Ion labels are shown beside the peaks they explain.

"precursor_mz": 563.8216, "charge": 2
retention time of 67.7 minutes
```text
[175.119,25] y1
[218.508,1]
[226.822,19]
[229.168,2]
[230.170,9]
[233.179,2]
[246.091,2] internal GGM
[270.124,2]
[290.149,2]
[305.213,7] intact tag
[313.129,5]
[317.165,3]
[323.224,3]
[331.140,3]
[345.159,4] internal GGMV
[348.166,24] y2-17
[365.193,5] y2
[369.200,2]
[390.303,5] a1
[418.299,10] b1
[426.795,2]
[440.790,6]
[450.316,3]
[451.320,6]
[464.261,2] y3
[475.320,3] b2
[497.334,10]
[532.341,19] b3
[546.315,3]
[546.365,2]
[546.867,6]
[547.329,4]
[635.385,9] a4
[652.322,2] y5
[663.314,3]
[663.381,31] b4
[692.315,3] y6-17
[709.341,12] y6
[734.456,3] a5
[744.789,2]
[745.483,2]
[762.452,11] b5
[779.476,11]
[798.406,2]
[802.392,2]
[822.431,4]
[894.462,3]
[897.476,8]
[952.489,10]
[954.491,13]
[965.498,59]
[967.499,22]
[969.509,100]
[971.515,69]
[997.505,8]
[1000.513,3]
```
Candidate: [TMTpro]-LGGMVW[Trp->Kynurenin]R
Estimated confidence: probable, 90%
Other candidates: none
Mods: a TMTpro tag on the N-terminus and oxidation to kynurenine on W6
Formula: C44[13C]7H84N12[15N]2O12S
Monoisotopic mass: 1125.6289 Da
Share of listed intensity explained: 30%
Cleavages seen: 6 of 6
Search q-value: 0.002
Measured neutral mass: 1125.629 Da
Order not shown by the fragments: none

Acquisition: The sample was digested using trypsin. The mass spectrometer used for acquisition was Orbitrap Fusion Lumos.